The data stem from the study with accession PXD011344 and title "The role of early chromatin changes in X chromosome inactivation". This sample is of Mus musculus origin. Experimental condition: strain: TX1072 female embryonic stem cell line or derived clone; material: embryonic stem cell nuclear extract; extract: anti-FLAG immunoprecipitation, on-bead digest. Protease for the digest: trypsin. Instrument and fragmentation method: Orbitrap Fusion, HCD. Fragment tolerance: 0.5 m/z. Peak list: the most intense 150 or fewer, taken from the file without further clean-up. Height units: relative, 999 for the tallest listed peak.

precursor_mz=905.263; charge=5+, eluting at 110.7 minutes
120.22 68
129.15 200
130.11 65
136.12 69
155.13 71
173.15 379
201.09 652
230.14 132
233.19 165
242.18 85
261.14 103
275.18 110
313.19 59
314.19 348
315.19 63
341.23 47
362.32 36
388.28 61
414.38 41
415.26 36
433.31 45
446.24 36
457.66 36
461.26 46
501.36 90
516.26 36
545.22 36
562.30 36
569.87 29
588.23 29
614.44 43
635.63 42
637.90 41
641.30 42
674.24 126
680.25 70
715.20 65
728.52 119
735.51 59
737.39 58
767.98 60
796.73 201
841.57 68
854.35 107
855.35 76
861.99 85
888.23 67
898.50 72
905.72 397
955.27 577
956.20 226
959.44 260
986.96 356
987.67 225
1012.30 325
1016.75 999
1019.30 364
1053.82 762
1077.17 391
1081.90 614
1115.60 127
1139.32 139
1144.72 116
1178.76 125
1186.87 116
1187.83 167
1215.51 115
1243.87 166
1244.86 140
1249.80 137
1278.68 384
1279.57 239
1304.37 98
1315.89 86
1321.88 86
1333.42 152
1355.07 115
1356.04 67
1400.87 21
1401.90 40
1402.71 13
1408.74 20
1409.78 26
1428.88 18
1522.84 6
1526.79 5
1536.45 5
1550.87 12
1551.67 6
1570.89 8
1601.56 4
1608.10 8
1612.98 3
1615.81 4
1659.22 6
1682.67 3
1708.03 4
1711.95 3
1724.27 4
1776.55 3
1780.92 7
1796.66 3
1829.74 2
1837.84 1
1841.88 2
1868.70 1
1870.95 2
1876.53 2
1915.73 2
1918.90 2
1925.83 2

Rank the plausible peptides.
AELFTQSCADLDKWLHGLESQIQSDDYGKDLTSVNILLKK [near certain]

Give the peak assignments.
120.22 [Imm-F]; 129.15 [y1-H2O]; 136.12 [Imm-Y]; 173.15 [a2]; 201.09 [b2]; 275.18 [y2]; 314.19 [b3]; 388.28 [y3]; 414.38 [y7²⁺]; 433.31 [a4]; 461.26 [b4]; 501.36 [y4]; 562.30 [b5]; 614.44 [y5]; 715.20 [y13²⁺]; 728.52 [y6]; 796.73 [y14²⁺]; 854.35 [y15²⁺]; 955.27 [y17²⁺]; 1019.30 [y18²⁺]; 1077.17 [y28³⁺]; 1115.60 [y29³⁺]; 1186.87 [b21²⁺]; 1243.87 [y11 or b22²⁺]; 1278.68 [y34³⁺]; 1304.37 [y23²⁺]; 1355.07 [y36³⁺]

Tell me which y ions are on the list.
y2, y3, y4, y5, y6, y7, y13, y14, y15, y17, y18, y23, y28, y29, y34 and y36.

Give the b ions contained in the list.
b2, b3, b4, b5 and b21.

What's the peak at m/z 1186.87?
m/z 1186.87 is due to b21²⁺, that is, the first 21 residues (AELFTQSCADLDKWLHGLESQ), charge 2+.

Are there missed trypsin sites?
3; cleavage was missed after K13, K29 and K39.